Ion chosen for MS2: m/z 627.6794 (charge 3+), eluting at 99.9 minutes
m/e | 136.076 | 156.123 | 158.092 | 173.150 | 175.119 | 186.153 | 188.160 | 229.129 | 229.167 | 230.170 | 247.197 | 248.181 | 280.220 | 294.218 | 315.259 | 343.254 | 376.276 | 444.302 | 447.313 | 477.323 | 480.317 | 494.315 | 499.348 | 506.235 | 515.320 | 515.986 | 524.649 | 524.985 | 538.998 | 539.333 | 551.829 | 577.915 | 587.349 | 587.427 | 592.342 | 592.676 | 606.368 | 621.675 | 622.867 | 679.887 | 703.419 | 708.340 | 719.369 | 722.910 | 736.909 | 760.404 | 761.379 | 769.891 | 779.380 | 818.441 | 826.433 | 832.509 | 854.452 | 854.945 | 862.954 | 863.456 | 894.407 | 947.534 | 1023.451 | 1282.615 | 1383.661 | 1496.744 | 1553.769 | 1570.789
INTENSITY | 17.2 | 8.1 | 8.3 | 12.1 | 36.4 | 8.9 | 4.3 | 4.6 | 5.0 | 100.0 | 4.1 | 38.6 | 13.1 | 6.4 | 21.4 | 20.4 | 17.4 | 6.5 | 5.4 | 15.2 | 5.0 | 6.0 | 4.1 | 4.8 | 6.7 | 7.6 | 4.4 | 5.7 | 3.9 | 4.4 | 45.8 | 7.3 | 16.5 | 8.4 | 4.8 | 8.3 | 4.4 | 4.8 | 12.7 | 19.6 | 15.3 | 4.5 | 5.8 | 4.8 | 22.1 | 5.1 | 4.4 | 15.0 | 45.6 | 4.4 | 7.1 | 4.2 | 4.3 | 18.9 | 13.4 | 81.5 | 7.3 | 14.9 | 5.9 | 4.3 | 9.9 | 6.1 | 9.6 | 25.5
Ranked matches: {"(tmt)-ITGK(tmt)EDAANNYAR": "near certain, 99%"}
Formula: C75[13C]8H135N21[15N]2O26
Calculated monoisotopic mass: 1880.0158 Da
Precursor error: +0.3 ppm
Share of listed intensity explained: 50%
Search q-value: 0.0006
Marked peaks: y1+ at 175.119, y6+ at 708.340, y7+ at 779.380, y8+ at 894.407, y9+ at 1023.451, y11++ at 719.369, y12++ at 769.891, b1+ at 343.254, b2+ at 444.302, b5++ at 494.315, b6++ at 551.829, b7++ at 587.349, b8++ at 622.867, b9++ at 679.887, b10++ at 736.909, b11++ at 818.441, y1-NH3+ at 158.092, y2-NH3+ at 229.129, y4-NH3+ at 506.235, y12-NH3++ at 761.379, a1+ at 315.259, p-H2O+++ at 621.675, immonium Y at 136.076, intact tag at 230.170

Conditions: Derived from Homo sapiens. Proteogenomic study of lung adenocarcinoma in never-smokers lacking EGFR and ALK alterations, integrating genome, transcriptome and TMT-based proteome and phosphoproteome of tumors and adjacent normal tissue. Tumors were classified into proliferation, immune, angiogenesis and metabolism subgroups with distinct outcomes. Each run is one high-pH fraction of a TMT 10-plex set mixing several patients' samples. Sample conditions: material: lung tissue; clinical group: never-smoker lung adenocarcinoma without EGFR or ALK alteration; extract: tryptic peptides, high-pH reversed-phase fraction, global proteome; fraction: 1. Proteolysis: trypsin. Peptides were fragmented with HCD and the spectra were recorded on Q Exactive.